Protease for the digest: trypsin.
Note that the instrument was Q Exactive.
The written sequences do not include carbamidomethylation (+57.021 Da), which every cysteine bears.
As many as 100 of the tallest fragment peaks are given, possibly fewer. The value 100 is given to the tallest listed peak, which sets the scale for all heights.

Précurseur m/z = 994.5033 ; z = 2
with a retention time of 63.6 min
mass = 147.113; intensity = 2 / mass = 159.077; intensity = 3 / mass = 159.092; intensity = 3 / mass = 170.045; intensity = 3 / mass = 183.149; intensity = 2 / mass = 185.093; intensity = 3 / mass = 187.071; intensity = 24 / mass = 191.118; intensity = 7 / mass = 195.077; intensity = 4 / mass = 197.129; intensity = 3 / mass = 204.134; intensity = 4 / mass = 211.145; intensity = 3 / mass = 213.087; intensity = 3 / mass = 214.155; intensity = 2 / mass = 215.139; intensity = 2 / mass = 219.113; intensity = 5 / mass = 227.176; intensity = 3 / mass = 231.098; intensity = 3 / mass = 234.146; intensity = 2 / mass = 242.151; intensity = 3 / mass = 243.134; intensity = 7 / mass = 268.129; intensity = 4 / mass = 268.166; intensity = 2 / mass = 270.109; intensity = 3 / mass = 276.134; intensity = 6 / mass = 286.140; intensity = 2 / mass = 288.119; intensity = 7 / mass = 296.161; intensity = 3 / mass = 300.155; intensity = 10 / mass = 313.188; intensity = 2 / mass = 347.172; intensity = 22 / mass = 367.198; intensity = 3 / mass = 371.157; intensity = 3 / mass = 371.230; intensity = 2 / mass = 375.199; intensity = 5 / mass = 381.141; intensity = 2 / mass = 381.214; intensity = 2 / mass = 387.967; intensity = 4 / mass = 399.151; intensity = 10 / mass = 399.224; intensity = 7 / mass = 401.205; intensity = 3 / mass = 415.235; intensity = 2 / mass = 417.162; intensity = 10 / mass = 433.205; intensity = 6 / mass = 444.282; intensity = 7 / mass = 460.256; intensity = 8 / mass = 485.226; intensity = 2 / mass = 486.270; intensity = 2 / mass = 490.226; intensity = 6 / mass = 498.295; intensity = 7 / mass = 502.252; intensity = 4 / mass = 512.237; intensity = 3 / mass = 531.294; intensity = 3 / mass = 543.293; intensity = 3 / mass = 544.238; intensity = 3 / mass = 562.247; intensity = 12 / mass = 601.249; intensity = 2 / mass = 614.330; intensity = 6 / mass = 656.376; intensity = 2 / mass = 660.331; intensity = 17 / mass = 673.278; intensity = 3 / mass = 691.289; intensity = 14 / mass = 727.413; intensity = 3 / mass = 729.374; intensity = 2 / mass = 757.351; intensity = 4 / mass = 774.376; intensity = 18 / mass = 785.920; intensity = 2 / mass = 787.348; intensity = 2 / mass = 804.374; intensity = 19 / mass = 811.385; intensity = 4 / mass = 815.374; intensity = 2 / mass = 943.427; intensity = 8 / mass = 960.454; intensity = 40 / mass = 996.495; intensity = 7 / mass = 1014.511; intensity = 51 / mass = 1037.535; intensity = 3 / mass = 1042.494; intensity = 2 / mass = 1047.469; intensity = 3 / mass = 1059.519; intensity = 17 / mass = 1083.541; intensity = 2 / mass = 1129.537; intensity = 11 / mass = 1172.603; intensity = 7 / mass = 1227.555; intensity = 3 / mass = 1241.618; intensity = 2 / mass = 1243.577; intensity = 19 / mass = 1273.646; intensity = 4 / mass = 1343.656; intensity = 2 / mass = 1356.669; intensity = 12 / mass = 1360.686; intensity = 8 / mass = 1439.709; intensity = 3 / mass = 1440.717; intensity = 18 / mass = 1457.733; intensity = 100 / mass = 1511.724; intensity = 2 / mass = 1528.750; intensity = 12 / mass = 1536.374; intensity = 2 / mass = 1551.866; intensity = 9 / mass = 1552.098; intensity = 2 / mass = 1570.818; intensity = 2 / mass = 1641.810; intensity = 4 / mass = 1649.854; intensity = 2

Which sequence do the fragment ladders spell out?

For precursor m/z 994.5033 and charge 2+: neutral mass 1986.992 Da.

y ions read from the C-terminal end; the starting point is water plus a proton (19.018):
y1 147.113: +128.095 = K
y2 204.134: +57.021 = G
y4 433.205: +229.071 = possibly D + N (order not shown)
y5 562.247: +129.042 = E
y6 691.289: +129.042 = E
y7 804.374: +113.085 = L/I
y9 1014.511: +210.137 = possibly L/I + P (order not shown)
y10 1129.537: +115.026 = D
y11 1243.577: +114.040 = N
y12 1356.669: +113.092 = L/I
y14 1528.750: +172.081 = possibly A + T (order not shown)
How far from the last y ion to MH+? 459.25 = an unassigned stretch

b series (read from the N-terminus; start 1.007, a proton):
b2 219.113: +218.106 = possibly A + F (order not shown)
b3 347.172: +128.059 = Q
b4 460.256: +113.084 = L/I
b5 531.294: +71.038 = A

Across the two ladders, b 531.294 to the complement of y 1356.669: 101.04 = T

Putting the steps together: {218.106}QLATLND{210.137}LEE{229.071}GK. This is not a full sequence. L is written for L/I.

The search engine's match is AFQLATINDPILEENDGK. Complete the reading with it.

218.106 = AF (calculated 218.106)
210.137 = PI (calculated 210.137)
229.071 = ND (calculated 229.070)
Whole peptide: calculated 1986.990 Da, measured 1986.992.

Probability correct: 0.99
Ions assigned:
147.113 → y_1
183.149 → PI-CO internal
185.093 → DP-CO internal
191.118 → a_2
197.129 → TI-H2O internal
204.134 → y_2
211.145 → PI internal
213.087 → DP internal
214.155 → QL-CO internal
215.139 → TI internal
219.113 → b_2
227.176 → IL internal
242.151 → QL internal
243.134 → LE internal
276.134 → FQ internal
313.188 → QLA internal
347.172 → b_3
433.205 → y_4
460.256 → b_4
531.294 → b_5
544.238 → y_5-H2O
562.247 → y_5
614.330 → b_6-H2O
673.278 → y_6-H2O
691.289 → y_6
727.413 → b_7-H2O
787.348 → y_7-NH3
804.374 → y_7
996.495 → y_9-H2O
1014.511 → y_9
1129.537 → y_10
1243.577 → y_11
1356.669 → y_12
1439.709 → y_13-H2O
1511.724 → y_14-NH3
1528.750 → y_14